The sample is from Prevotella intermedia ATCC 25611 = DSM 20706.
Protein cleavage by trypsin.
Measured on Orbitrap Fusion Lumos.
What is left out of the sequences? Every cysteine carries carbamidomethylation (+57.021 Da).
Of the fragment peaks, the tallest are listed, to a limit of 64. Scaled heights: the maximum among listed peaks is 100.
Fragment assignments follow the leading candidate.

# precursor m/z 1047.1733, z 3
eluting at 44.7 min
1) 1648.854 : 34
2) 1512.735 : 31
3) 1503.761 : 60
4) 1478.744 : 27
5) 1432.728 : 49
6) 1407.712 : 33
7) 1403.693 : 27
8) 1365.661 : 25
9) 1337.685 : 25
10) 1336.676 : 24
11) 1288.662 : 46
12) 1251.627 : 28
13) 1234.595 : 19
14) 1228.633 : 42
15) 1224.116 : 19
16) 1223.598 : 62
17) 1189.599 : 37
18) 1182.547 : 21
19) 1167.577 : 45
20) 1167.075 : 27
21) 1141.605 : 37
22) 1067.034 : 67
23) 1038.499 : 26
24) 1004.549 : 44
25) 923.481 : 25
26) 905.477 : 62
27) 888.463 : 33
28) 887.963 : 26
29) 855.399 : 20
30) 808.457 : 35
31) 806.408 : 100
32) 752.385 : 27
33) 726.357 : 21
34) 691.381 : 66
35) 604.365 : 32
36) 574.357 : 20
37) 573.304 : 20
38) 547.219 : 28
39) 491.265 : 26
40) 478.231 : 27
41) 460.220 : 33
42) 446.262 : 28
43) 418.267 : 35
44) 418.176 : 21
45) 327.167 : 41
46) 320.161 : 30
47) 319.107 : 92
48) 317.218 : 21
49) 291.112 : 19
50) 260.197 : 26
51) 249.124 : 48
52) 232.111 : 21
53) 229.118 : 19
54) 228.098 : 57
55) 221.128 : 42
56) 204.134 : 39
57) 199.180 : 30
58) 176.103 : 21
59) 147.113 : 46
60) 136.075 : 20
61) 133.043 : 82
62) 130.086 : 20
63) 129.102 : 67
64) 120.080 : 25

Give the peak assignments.
120.080 -> imm F | 129.102 -> y_1-H2O | 130.086 -> y_1-NH3 | 133.043 -> imm C(cam) | 136.075 -> imm Y | 147.113 -> y_1 | 291.112 -> a_3 | 319.107 -> b_3 | 418.176 -> b_4 | 446.262 -> y_4 | 547.219 -> b_5 | 574.357 -> y_5 | 808.457 -> y_7 | 905.477 -> y_8-H2O | 923.481 -> y_8 | 1067.034 -> y_20^2+ | 1167.075 -> y_22^2+ | 1167.577 -> y_22^2+ 13C | 1223.598 -> y_11 | 1336.676 -> y_12 | 1337.685 -> y_12 13C | 1407.712 -> y_13 | 1478.744 -> y_14 | 1648.854 -> y_16

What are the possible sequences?
TGCVEFLAEPYSHGLAALGNEDSFKAEVK
Chance of being right: 0.99
Not ruled out: none
Likely also present: TFATGIAGFSHVVDSICAIK (2+, m/z 1047.54): 249.124 -> b_2 | 260.197 -> y_2 | 320.161 -> b_3 | 478.231 -> b_5 | 491.265 -> y_4 | 691.381 -> y_6 | 806.408 -> y_7 | 1004.549 -> y_9 | 1141.605 -> y_10 | 1189.599 -> b_12 | 1228.633 -> y_11 | 1288.662 -> b_13 | 1403.693 -> b_14 | 1432.728 -> y_13 | 1503.761 -> y_14